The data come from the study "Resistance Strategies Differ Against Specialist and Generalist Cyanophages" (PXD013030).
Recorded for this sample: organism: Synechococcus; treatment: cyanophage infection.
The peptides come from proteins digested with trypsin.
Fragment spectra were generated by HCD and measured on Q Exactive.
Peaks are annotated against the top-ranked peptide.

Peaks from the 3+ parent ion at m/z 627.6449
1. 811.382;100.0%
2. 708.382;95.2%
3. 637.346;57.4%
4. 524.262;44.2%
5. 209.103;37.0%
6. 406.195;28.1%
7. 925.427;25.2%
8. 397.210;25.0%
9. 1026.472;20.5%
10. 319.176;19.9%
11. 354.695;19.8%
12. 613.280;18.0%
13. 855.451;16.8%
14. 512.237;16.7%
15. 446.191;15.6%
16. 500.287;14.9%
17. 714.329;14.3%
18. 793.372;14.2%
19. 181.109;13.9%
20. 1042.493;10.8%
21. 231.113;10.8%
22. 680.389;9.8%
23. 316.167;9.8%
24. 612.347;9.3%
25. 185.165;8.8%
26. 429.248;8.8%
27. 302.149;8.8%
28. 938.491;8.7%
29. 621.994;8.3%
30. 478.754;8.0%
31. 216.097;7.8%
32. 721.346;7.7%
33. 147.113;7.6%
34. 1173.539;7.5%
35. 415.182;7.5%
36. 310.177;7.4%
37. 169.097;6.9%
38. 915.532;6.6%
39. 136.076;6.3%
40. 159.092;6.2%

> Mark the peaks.
y_1 +K = 147.113, y_2 +Y = 310.177, y_3 +S = 397.210, y_4 +N[+0.9840] = 512.237, y_5 +T = 613.280, y_6 +T = 714.329, y_7 +P = 811.382, y_7 2+ = 406.195, y_8 +N = 925.427, y_9 +T = 1026.472, y_10 +F = 1173.539, b_2 +HA = 209.103, b_5 +PAF = 524.262, b_6 +L = 637.346, b_6 2+ = 319.176, b_7 +A = 708.382, b_7 2+ = 354.695, b_8 +F = 855.451, b_9 2+ +T = 478.754, y_7-H2O = 793.372, b_9-H2O = 938.491, a_2 = 181.109, a_7 = 680.389, AP internal = 169.097, TN internal = 216.097, PAF internal = 316.167, PTTN[+0.9840] internal = 415.182, PAFL internal = 429.248, PAFLA internal = 500.287, immonium Y = 136.076

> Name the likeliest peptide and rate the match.
HAPAFLAFTNPTTN[+0.9840]SYK (very strong)

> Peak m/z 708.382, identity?
The ion observed at m/z 708.382 is b_7. It represents the first 7 residues (HAPAFLA), charge 1+.